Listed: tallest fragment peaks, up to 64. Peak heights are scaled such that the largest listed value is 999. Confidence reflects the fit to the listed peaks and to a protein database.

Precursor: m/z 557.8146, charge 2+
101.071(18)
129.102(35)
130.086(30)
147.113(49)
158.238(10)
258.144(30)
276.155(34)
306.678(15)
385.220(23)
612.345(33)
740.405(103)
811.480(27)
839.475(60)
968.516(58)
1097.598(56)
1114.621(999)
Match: RIDVQQVEK
Match confidence: 0.99
Elemental formula: C47H83N15O16
Calculated mass: 1113.6142 Da
Explained intensity: 96%
Backbone bonds with an ion: 5 of 8
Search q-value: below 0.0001
From protein: 4-hydroxy-3-methylbut-2-en-1-yl diphosphate synthase (flavodoxin) (ispG, P62622)
Protein positions: 364-372
Organism: Escherichia coli
Measured neutral mass: 1113.615 Da
Residues whose order the peaks leave open: R1-D3, V4-Q5
What each peak is: 1114.62 [precursor], 740.41 [b6], 839.48 [b7], 968.52 [b8], 147.11 [y1], 129.10 [y1-H2O], 276.16 [y2], 612.35 [b5], 130.09 [y1-NH3], 258.14 [y2-H2O], 811.48 [a7], 385.22 [b3], 101.07 [immonium Q], 306.68 [b5^2+]

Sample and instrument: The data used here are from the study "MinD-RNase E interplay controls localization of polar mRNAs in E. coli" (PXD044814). Taxon: Escherichia coli. Experimental condition: strain: chi1488 (minicell-producing); material: minicells (cell poles); extract: anti-GFP pull-down of MS2-GFP-bound RNA, on-bead tryptic digest. Digestion enzyme: trypsin. Data were collected on Q Exactive Plus. These are deconvoluted peaks, so an ion of higher charge, the precursor included, can appear at its 1+ m/z.